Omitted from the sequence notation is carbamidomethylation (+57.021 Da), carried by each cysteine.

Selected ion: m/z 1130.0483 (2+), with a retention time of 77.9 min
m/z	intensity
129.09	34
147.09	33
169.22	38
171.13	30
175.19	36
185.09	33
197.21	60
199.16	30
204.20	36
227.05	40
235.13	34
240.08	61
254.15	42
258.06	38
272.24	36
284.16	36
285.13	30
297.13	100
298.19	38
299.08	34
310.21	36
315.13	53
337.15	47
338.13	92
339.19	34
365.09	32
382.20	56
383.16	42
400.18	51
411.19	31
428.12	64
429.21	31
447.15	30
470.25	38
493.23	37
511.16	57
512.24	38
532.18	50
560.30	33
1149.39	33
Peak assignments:
ion	m/z
y1 +K	147.09
y2 +G	204.20
y5 +NE(me)A	532.18
b2 +EQ	258.06
b3 +G	315.13
b4 +L	428.12
y1-H2O	129.09
b2-H2O	240.08
b3-H2O	297.13
b4-NH3	411.19
b5-H2O	511.16
a4 or y4-H2O	400.18
Candidates, best first:
1) EQGLTPVLCIGETEAENE(me)AGK: 35%

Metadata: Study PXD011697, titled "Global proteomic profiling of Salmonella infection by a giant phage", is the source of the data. Sample species: Salmonella phage SPN3US. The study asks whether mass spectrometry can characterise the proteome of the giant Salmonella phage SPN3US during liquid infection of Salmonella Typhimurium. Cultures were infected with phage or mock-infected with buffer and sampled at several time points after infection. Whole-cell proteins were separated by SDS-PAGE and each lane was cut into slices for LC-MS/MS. Conditions of this sample: material: cells; medium: M9CA medium with glucose. Cleavage enzyme: trypsin. Measurements were performed with Orbitrap Fusion Lumos as the instrument. Fragment tolerance: 0.5 m/z.